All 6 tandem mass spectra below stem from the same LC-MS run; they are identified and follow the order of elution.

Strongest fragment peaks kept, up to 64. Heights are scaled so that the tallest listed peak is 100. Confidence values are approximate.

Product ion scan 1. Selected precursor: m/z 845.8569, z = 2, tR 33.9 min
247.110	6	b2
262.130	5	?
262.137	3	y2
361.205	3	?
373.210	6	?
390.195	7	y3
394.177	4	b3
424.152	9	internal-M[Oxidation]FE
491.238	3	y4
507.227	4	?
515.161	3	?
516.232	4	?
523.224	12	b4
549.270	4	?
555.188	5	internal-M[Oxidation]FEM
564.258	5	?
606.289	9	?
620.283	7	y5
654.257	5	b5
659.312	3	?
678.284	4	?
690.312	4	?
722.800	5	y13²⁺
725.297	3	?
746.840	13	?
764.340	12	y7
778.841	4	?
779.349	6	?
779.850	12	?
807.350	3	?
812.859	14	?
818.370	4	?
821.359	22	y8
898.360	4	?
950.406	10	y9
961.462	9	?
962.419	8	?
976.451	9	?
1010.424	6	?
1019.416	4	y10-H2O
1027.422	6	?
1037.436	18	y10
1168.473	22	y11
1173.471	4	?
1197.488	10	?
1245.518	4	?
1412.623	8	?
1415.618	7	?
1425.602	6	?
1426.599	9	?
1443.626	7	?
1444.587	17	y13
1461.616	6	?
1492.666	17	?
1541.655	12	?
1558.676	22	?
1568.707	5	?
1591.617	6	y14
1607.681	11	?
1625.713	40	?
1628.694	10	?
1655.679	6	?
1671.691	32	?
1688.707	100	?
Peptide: VM[Oxidation]FEMSEGGSETQDK - strong
PTMs: oxidation on M2 | Mass error: +7.7 ppm | Cleavages seen: 12 of 14 | Stretches of unproven order: G9-S10, D14-K15
Likely interfering peptide: M[Oxidation]PQASFQEM[Oxidation]GGMVDK [z=2] - y3 at 361.21 | y5 at 549.27 | y6 at 606.29 | b6 at 678.28 | y9 at 1010.42 | y13 at 1443.63

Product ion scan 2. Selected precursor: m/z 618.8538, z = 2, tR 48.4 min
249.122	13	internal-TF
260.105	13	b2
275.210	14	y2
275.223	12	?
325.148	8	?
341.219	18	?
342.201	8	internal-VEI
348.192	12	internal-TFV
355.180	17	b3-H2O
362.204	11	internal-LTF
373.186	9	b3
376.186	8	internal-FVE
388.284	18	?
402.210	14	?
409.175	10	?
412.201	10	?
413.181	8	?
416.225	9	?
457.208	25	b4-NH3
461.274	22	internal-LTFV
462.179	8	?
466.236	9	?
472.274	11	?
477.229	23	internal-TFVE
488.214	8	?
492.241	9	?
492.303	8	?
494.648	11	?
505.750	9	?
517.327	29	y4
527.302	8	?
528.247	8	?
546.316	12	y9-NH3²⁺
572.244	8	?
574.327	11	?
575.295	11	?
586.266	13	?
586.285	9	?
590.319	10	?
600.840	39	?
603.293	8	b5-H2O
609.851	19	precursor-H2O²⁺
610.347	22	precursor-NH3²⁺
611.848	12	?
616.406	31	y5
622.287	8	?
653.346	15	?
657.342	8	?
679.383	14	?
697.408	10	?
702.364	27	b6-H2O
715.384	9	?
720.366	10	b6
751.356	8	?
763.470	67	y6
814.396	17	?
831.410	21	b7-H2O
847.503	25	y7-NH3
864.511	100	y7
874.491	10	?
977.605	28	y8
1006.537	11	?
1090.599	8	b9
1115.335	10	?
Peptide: QMLTFVEIKK - very strong
PTMs: none | Mass error: -1.4 ppm | Cleavages seen: 7 of 9 | Stretches of unproven order: Q1-M2, E7-I8

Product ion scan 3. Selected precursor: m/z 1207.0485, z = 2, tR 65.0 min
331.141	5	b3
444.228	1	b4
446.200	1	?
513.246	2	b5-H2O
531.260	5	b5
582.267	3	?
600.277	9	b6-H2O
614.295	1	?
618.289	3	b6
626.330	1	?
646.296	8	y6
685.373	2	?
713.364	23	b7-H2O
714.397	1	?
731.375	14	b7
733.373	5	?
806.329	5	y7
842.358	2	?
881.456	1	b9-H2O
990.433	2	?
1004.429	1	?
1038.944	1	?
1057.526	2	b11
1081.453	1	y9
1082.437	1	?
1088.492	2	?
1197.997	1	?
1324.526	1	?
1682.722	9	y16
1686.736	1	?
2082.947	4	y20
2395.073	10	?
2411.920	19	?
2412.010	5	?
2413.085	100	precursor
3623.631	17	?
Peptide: C[Carbamidomethyl]AVISSIPAGTSSTFQC[Carbamidomethyl]PGMEGR - strong
PTMs: carbamidomethylation on C1 and carbamidomethylation on C17 | Mass error: -2.0 ppm | Cleavages seen: 9 of 22 | Stretches of unproven order: C1-V3, P8-T11, S12-T14, F15-Q16, P18-R23

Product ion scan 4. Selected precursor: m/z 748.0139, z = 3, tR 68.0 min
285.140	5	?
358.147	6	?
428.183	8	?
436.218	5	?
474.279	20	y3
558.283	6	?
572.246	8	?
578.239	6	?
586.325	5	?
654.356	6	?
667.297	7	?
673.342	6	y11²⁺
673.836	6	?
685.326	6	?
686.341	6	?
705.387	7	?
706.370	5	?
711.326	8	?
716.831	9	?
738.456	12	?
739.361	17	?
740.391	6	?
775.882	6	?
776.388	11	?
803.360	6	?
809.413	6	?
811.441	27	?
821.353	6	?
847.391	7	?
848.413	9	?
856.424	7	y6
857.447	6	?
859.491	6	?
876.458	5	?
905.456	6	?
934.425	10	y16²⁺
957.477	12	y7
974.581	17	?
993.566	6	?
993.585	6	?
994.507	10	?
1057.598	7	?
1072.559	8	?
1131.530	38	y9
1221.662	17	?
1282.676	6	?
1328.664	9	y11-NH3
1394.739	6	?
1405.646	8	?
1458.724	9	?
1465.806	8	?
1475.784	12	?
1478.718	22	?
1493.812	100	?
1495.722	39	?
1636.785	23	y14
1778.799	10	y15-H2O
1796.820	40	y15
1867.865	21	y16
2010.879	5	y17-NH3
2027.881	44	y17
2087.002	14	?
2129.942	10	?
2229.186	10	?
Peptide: LTC[Carbamidomethyl]AC[Carbamidomethyl]SGFTLSSTNMHWIR - very strong
PTMs: carbamidomethylation on C3 and carbamidomethylation on C5 | Mass error: +3.1 ppm | Cleavages seen: 9 of 18 | Stretches of unproven order: L1-T2, S6-F8, T9-L10, N14-H16, W17-R19

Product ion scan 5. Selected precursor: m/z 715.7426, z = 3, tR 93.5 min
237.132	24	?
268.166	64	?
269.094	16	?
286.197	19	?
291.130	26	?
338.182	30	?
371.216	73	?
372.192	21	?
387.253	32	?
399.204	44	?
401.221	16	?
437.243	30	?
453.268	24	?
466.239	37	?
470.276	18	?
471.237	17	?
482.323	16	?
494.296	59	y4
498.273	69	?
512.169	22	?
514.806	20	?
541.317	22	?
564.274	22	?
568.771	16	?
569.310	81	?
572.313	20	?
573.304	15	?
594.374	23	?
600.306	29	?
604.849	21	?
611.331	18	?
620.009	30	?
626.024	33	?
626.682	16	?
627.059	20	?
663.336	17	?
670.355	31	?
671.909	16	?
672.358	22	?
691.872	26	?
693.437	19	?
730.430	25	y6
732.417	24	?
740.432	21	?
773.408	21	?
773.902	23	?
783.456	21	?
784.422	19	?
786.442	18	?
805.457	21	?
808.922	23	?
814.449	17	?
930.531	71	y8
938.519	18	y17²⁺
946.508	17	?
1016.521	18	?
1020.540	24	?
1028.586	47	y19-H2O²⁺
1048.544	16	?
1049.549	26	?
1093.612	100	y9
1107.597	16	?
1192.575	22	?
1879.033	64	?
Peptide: AVVPGLMVATLYTVHVYALK - strong
PTMs: none | Mass error: -0.4 ppm | Cleavages seen: 5 of 19 | Stretches of unproven order: A1-V3, P4-L11, T13-V14, H15-V16, Y17-K20

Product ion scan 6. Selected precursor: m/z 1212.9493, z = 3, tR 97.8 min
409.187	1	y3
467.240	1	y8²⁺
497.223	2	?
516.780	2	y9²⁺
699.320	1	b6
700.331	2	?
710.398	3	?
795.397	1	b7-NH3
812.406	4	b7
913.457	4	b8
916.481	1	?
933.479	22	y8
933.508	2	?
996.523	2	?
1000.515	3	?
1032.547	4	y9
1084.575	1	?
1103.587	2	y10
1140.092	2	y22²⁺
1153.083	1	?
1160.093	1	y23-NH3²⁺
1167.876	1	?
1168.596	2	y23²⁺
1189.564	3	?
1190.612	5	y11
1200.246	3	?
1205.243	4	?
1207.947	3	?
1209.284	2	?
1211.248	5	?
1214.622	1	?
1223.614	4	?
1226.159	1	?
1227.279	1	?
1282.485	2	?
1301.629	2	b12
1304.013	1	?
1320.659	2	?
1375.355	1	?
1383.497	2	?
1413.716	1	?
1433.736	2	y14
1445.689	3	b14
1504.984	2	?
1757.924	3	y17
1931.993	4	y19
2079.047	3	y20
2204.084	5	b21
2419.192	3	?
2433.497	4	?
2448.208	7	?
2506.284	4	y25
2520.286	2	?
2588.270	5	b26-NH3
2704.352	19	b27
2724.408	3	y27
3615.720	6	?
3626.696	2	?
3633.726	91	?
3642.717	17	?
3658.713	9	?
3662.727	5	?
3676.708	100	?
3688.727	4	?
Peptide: QELQEALTSMGLGSLFSSPNLSGVSAVPLQVSSM[Oxidation]R - strong
PTMs: oxidation on M34 | Mass error: +2.4 ppm | Cleavages seen: 16 of 34 | Stretches of unproven order: Q1-A6, S9-M10, G11-L12, P19-L21, S22-V24, P28-S32, S33-R35

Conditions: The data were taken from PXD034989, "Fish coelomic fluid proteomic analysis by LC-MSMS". The study characterises the proteome of rainbow trout coelomic fluid and looks for proteins that explain why salmonid eggs stay viable after ovulation. Coelomic fluid from three salmonid species was compared with ovarian fluid from non-salmonid fishes. Rainbow trout coelomic fluid was also fractionated by gel filtration and anion exchange, and the fractions that preserved egg viability were analysed. Peptides were generated by digestion with trypsin. Measured on timsTOF Pro.